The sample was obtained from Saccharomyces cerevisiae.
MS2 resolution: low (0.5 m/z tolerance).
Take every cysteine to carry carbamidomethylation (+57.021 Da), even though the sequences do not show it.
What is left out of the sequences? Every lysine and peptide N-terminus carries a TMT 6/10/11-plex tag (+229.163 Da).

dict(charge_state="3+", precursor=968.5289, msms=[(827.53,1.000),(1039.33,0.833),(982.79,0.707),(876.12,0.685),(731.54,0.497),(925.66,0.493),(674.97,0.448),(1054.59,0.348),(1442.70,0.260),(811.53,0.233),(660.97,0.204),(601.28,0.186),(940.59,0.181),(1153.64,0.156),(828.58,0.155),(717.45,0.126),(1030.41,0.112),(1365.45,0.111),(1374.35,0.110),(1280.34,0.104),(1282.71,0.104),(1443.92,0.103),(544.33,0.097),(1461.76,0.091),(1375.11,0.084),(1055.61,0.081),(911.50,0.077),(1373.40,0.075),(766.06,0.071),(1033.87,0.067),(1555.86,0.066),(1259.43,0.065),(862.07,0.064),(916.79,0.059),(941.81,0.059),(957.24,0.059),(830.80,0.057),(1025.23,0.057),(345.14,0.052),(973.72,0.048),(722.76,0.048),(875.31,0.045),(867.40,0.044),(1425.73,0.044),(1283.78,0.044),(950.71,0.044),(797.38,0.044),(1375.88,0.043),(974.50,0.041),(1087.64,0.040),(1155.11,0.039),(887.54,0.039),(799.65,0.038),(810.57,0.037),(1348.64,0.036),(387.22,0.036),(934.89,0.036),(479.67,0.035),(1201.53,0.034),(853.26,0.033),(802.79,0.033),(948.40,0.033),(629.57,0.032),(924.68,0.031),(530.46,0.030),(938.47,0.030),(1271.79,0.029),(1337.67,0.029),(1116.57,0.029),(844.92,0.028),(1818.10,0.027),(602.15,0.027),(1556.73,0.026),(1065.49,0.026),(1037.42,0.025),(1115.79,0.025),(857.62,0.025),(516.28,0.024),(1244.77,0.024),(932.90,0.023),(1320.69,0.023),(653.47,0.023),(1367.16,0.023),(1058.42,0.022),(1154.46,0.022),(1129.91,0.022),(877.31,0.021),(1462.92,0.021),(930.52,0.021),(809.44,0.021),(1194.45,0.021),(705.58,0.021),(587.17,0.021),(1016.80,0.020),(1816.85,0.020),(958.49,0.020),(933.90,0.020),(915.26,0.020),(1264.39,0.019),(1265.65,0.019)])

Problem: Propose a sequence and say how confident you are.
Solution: DANKAENFICEVNIPTIELVR
Confidence: 99%

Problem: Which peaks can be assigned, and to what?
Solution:
387.22	y3
516.28	y4
827.53	y7
940.59	y8
1054.59	y9
1153.64	y10
1282.71	y11
1442.70	y12
1555.86	y13
1816.85	y15
1244.77	y19++
1280.34	y20++
345.14	b1
887.54	b4
1087.64	b6
544.33	b6++
1201.53	b7
601.28	b7++
1348.64	b8
674.97	b8++
1461.76	b9
731.54	b9++
811.53	b10++
876.12	b11++
925.66	b12++
982.79	b13++
1039.33	b14++
1365.45	b20++
809.44	y7-H2O
1425.73	y12-NH3
930.52	a5
1320.69	a8
1030.41	b14-H2O++ or b14-NH3++
828.58	y7 13C
1055.61	y9 13C
1154.46	y10 13C
1283.78	y11 13C
1462.92	b9 13C
1556.73	y13 13C